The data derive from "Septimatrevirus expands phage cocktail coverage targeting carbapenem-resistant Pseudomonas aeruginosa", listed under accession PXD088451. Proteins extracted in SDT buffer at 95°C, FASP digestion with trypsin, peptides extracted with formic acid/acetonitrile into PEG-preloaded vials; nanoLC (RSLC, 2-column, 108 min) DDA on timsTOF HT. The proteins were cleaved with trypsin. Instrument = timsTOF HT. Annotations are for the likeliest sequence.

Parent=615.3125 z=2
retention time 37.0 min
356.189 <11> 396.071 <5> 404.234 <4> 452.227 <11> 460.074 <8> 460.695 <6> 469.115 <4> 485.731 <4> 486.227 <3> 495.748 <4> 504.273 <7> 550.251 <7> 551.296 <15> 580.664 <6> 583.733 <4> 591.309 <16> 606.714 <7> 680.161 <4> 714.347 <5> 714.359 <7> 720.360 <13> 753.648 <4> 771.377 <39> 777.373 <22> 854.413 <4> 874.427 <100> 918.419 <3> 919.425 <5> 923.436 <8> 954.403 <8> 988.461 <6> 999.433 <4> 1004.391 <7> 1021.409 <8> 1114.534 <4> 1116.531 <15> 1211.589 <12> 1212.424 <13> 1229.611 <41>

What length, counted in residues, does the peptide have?
It contains 12 residues.

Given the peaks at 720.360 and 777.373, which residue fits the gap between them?
The match is glycine (G): gap 57.013, residue mass 57.021.

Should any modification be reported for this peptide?
None to report.

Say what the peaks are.
356.189,b4
485.731,y9-H2O^2
486.227,y9-NH3^2
504.273,y4
550.251,y11-NH3^2
591.309,y5
720.360,y6
777.373,y7
874.427,y8
923.436,b10-NH3
988.461,y9
1116.531,y11
1229.611,p

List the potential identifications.
IGANPGESTLDR
Certainty: 99%
Other possibilities: none found

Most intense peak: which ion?
The ion y8 accounts for m/z 874.427: the last 8 residues (PGESTLDR), charge 1+.

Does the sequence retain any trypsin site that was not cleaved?
No, none.